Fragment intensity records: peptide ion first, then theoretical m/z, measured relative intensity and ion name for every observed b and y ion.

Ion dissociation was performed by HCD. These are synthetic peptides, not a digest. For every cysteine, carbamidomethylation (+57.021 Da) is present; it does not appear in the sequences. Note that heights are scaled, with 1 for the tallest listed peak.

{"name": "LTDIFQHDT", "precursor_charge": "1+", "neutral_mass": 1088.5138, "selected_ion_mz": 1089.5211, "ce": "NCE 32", "mz": [215.139, 235.092, 330.166, 372.151, 443.250, 500.210, 590.318, 647.278, 718.377, 760.362, 855.436, 875.389, 970.463, 976.437], "RelativeIntensity": [0.050, 0.010, 0.570, 1.000, 0.250, 0.180, 0.140, 0.290, 0.120, 0.120, 0.200, 0.080, 0.280, 0.030], "ann": ["b2", "y2", "b3", "y3", "b4", "y4", "b5", "y5", "b6", "y6", "b7", "y7", "b8", "y8"]}

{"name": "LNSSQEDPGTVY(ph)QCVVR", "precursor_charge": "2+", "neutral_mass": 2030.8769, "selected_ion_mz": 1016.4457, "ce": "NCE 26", "mz": [175.119, 228.134, 274.187, 315.166, 373.256, 402.198, 530.257, 533.286, 629.786, 659.299, 661.345, 687.300, 774.326, 815.850, 859.366, 902.882, 904.375, 928.401, 959.904, 1003.443, 1029.448, 1104.491, 1128.517, 1161.512, 1258.565, 1373.592, 1502.635], "RelativeIntensity": [0.090, 0.060, 0.050, 0.040, 0.030, 0.020, 0.070, 0.070, 0.110, 0.110, 0.070, 0.020, 0.440, 0.030, 0.040, 0.050, 0.320, 0.030, 0.010, 0.150, 0.040, 0.070, 0.060, 0.120, 1.000, 0.180, 0.050], "ann": ["y1", "b2", "y2", "b3", "y3", "b4", "b5", "y4", "y10^2+", "b6", "y5", "y11^2+", "b7", "y13^2+", "y14^2+", "y15^2+", "y6", "b9", "y16^2+", "y7", "b10", "y8", "b11", "y9", "y10", "y11", "y12"]}

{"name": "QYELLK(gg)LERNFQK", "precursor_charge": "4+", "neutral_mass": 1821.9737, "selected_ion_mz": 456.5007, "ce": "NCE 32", "mz": [147.113, 275.171, 292.129, 346.696, 392.888, 411.217, 421.172, 422.240, 430.582, 467.759, 534.256, 536.283, 566.306, 588.828, 645.370, 647.340, 692.384, 701.912, 766.433, 821.426, 934.510], "RelativeIntensity": [0.270, 0.050, 0.100, 0.090, 0.070, 0.290, 0.180, 0.040, 0.090, 1.000, 0.070, 0.040, 0.010, 0.620, 0.290, 0.060, 0.080, 0.150, 0.060, 0.100, 0.100], "ann": ["y1", "y2", "b2", "y5^2+", "y8^3+", "y6^2+", "b3", "y3", "y9^3+", "y7^2+", "b4", "y4", "b8^2+", "y8^2+", "y9^2+", "b5", "y5", "y10^2+", "y11^2+", "y6", "y7"]}